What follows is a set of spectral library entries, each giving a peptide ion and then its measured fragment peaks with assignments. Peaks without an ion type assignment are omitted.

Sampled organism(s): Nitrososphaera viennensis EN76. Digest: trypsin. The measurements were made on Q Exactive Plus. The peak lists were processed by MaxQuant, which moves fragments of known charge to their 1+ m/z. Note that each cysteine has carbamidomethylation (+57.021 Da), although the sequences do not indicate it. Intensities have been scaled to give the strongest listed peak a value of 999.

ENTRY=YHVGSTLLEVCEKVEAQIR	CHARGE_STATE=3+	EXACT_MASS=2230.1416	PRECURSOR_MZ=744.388
ProductMz | intensity | assignment
--- | --- | ---
175.120 | 26 | y1
187.144 | 36 | TL-CO internal
199.180 | 21 | LL-CO internal
209.140 | 32 | HV-CO internal
215.140 | 33 | TL internal
227.176 | 20 | LL internal
237.134 | 43 | HV internal
273.135 | 181 | a2
301.129 | 999 | b2
400.198 | 314 | b3
616.338 | 149 | y5
715.408 | 205 | y6
843.503 | 51 | y7
887.971 | 28 | y15++
972.552 | 124 | y8
1132.579 | 213 | y9
1231.649 | 165 | y10
1360.678 | 148 | y11
1473.765 | 54 | y12
1831.958 | 291 | y16
1931.031 | 391 | y17
END
Probability correct: 99%

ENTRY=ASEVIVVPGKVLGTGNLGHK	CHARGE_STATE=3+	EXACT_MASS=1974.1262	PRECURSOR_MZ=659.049
ProductMz | intensity | assignment
--- | --- | ---
141.066 | 91 | b2-H2O
159.077 | 71 | b2
171.149 | 26 | VV-CO internal
185.165 | 74 | VI-CO internal
186.124 | 26 | GK internal
199.071 | 51 | SE-H2O internal
199.144 | 24 | VV internal
201.123 | 38 | EV-CO internal
213.160 | 190 | VI internal
217.082 | 38 | SE internal
229.118 | 52 | EV internal
270.108 | 308 | b3-H2O
283.176 | 169 | PGK internal
288.119 | 259 | b3
298.138 | 11 | SEV-H2O internal
312.228 | 91 | VIV internal
316.150 | 55 | SEV internal
341.195 | 61 | y3
359.192 | 95 | a4
369.178 | 37 | b4-H2O
382.244 | 120 | VPGK internal
387.188 | 220 | b4
429.235 | 16 | SEVI internal
472.277 | 29 | a5
482.259 | 11 | b5-H2O
495.329 | 69 | PGKVL internal
500.272 | 66 | b5
562.336 | 29 | y11++
599.340 | 28 | b6
625.343 | 39 | y6
726.388 | 26 | y7
783.411 | 247 | y8
896.495 | 200 | y9
995.564 | 121 | y10
1180.681 | 21 | y12
1259.720 | 66 | y13-H2O
1277.733 | 999 | y13
1376.800 | 202 | y14
1475.870 | 75 | y15
1588.957 | 177 | y16
1688.026 | 34 | y17
END
Probability correct: 99%

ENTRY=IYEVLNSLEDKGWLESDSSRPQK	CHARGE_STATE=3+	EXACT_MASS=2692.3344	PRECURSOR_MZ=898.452
ProductMz | intensity | assignment
--- | --- | ---
185.165 | 24 | VL-CO internal
201.123 | 79 | SL internal
202.082 | 17 | NS internal
213.160 | 17 | VL internal
228.133 | 12 | LN internal
229.118 | 64 | EV internal
243.133 | 25 | LE internal
249.160 | 999 | a2
265.118 | 29 | YE-CO internal
277.155 | 783 | b2
293.113 | 267 | YE internal
315.166 | 34 | LNS internal
358.163 | 12 | LED internal
372.223 | 104 | y3
378.202 | 18 | a3
392.182 | 192 | YEV internal
406.197 | 819 | b3
477.270 | 93 | a4
505.265 | 329 | b4
590.353 | 15 | a5
618.348 | 57 | b5
702.389 | 258 | y6
904.446 | 396 | y8
981.484 | 205 | y17++
1015.485 | 15 | y9-H2O
1030.983 | 16 | b18-H2O++
1033.490 | 390 | y9
1136.065 | 14 | y20-NH3++
1146.566 | 159 | y10
1200.086 | 71 | y21-H2O++
1210.093 | 179 | b21++
1290.632 | 71 | y22++
1332.656 | 45 | y11
1389.679 | 349 | y12
1517.764 | 250 | y13
1632.812 | 156 | y14
1761.835 | 16 | y15
1874.927 | 142 | y16
2058.987 | 176 | y18-NH3
2076.002 | 838 | y18
2171.060 | 139 | y19-H2O
2189.087 | 810 | y19
2288.147 | 546 | y20
2417.198 | 475 | y21
END
Probability correct: 99%

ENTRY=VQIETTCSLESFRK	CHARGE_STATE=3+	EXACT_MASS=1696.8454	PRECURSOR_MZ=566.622
ProductMz | intensity | assignment
--- | --- | ---
129.102 | 410 | y1-H2O
130.087 | 72 | y1-NH3
203.104 | 107 | TT internal
211.108 | 543 | b2-NH3
215.139 | 78 | IE-CO internal
228.134 | 999 | b2
243.134 | 185 | IE internal
450.277 | 119 | y3
537.319 | 350 | y4
614.803 | 182 | y10++
666.355 | 461 | y5
866.481 | 300 | y7
1026.501 | 450 | y8
1127.559 | 253 | y9
1228.605 | 254 | y10
END
Probability correct: 99%

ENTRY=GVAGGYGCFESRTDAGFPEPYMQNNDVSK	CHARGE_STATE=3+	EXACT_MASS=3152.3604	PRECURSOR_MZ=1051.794
ProductMz | intensity | assignment
--- | --- | ---
227.102 | 186 | PE internal
228.134 | 42 | b3
233.128 | 68 | PY-CO internal
234.146 | 80 | y2
243.109 | 33 | QN internal
261.123 | 39 | PY internal
285.156 | 17 | b4
333.212 | 43 | y3
460.218 | 41 | SRTD internal
477.246 | 64 | a6
487.226 | 19 | b6-H2O
505.242 | 15 | b6
676.325 | 87 | y6
787.361 | 27 | y7-NH3
804.389 | 56 | y7
935.425 | 142 | y8
1098.474 | 72 | y9
1178.519 | 43 | y10-NH3
1195.542 | 999 | y10
1216.536 | 16 | y21++
1306.564 | 19 | y11-H2O
1324.595 | 26 | y11
1404.627 | 43 | y12-NH3
1406.601 | 20 | y24++
1421.636 | 681 | y12
1454.609 | 59 | y26-H2O++
1457.618 | 26 | b14
1463.644 | 23 | y26++
1585.661 | 80 | b16
1625.708 | 35 | y14
1696.754 | 16 | y15
1697.743 | 31 | y15 iso1
1704.750 | 75 | a17
1714.727 | 16 | b17-H2O
1732.738 | 385 | b17
1958.837 | 39 | b19
2649.131 | 170 | y23
2926.245 | 80 | y26
END
Probability correct: 99%

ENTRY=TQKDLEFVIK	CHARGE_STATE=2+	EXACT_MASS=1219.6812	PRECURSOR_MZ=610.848
ProductMz | intensity | assignment
--- | --- | ---
86.097 | 487 | immonium L/I
120.081 | 88 | immonium F
129.102 | 825 | y1-H2O
130.087 | 209 | y1-NH3
147.113 | 656 | y1
202.119 | 57 | a2
212.103 | 138 | b2-H2O
213.087 | 40 | b2-NH3
213.161 | 38 | VI internal
230.114 | 720 | b2
242.186 | 38 | y2-H2O
244.129 | 50 | KD internal
247.145 | 39 | FV internal
260.197 | 479 | y2
359.265 | 56 | y3
473.233 | 52 | b4
481.247 | 23 | b8++
487.778 | 23 | y8-NH3++
496.293 | 65 | y8++
505.231 | 66 | DLEF internal
506.333 | 230 | y4
635.375 | 31 | y5
715.363 | 49 | b6
748.459 | 246 | y6
845.472 | 153 | y7-H2O
862.428 | 81 | b7
863.487 | 548 | y7
961.489 | 141 | b8
991.581 | 999 | y8
1220.684 | 517 | parent
END
Probability correct: 99%